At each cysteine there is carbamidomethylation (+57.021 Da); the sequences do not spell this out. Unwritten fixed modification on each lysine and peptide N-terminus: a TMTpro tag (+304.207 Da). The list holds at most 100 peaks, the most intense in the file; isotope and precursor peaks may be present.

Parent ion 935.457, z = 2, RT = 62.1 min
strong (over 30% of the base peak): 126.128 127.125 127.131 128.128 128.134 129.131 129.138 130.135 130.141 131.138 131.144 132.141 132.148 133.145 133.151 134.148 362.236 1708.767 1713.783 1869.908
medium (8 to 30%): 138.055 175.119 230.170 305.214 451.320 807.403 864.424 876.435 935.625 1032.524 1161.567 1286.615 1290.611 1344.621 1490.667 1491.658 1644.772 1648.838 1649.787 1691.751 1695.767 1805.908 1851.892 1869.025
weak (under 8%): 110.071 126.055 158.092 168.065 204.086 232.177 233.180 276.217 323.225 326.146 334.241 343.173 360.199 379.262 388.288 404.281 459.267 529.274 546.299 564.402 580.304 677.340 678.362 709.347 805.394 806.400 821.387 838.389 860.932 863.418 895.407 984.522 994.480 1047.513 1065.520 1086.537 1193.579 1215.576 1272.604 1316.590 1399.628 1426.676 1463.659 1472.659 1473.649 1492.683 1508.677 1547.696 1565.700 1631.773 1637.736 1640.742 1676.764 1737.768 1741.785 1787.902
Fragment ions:
y1 175.12
y3 360.20
y4 459.27
y5 546.30
y6 677.34
y7 805.39
y8 876.44
y10 1032.52
y11 1161.57
y12 1290.61
y13 1508.68
b1 362.24
b2 580.30
b3 709.35
b4 838.39
b5 895.41
b6 994.48
b7 1065.52
b8 1193.58
y1-NH3 158.09
y3-NH3 343.17
y5-NH3 529.27
y12-H2O 1272.60
y13-H2O 1490.67
b7-H2O 1047.51
a1 334.24
precursor 1869.91
tag ion 305.21
reporter 126.13
reporter 127.13
reporter 127.13
reporter 128.13
reporter 128.13
reporter 129.13
reporter 129.14
reporter 130.14
reporter 130.14
reporter 131.14
reporter 131.14
reporter 132.14
reporter 132.15
reporter 133.15
reporter 133.15
reporter 134.15
y7 iso1 806.40
y13-H2O iso1 1491.66
Best hit: GW(+31.99)EEGVAQMSVGQR
Estimated probability: 0.90
Calculated mass: 1868.9012 Da | Bond coverage: 12 of 13 | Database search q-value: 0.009 | Protein match: Peptidyl-prolyl cis-trans isomerase FKBP1A (Fkbp1a, Q62658) | Location: 59-72 | Observed mass: 1868.899 Da | Residues the ladder does not order: G12-Q13

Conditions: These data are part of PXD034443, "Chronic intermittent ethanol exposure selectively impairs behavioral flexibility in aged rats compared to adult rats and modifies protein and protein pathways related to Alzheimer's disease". The material is from Rattus norvegicus. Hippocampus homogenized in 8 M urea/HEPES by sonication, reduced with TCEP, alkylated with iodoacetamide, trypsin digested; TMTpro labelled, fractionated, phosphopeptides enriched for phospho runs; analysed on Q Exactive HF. The sample: material: hippocampus; time: young adult (8 weeks old at start); tmt mix: ethanol gavage and water gavage rats; fraction: 21. Digested with trypsin. The spectra were recorded on Q Exactive HF.